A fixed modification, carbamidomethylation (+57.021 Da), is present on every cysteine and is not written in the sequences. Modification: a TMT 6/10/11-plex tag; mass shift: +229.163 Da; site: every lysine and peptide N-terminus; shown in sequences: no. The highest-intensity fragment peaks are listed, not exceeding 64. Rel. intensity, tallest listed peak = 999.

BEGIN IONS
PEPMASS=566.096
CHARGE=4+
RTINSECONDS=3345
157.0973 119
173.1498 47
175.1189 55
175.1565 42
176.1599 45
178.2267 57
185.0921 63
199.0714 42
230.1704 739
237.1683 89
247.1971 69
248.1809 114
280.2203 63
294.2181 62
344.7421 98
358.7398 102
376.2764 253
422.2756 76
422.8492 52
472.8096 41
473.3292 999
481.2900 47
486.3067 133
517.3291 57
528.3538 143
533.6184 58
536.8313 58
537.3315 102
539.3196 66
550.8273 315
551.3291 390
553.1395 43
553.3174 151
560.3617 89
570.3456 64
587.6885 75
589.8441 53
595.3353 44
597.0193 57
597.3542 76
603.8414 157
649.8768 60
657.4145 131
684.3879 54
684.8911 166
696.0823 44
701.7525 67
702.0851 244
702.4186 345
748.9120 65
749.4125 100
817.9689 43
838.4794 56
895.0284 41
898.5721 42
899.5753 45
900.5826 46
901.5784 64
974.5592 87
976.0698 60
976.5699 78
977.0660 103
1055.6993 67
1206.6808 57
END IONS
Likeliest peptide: KEASSGSTPQKPK
ID confidence: confident, 99%
Modified residues: only the fixed ones
Monoisotopic mass: 2260.3562 Da
Share of listed intensity explained: 41%
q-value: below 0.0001
Species: Mus musculus
Explained peaks:
mz,ion
473.3292,y2
230.1704,tag ion
376.2764,y1
603.8414,b8++
553.3174,b7++
528.3538,y5++
358.7398,b2++
237.1683,y2++
597.3542,b11+++ 13C
1055.6993,y5
294.2181,b1++
597.0193,b11+++
1206.6808,b8
481.2900,b5++
895.0284,b11++

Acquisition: Sample origin: Mus musculus. Sample details: strain: mouse embryonic fibroblasts; material: cells; medium: 25 mM glucose medium; extract: Fe-NTA phosphopeptide enrichment; mixed genotypes: IRE1 knockout and IRE1 knockout with IRE1-HA re-expression. Enzyme: trypsin. The fragmentation method was HCD, and the measurements were made on Orbitrap Fusion Lumos.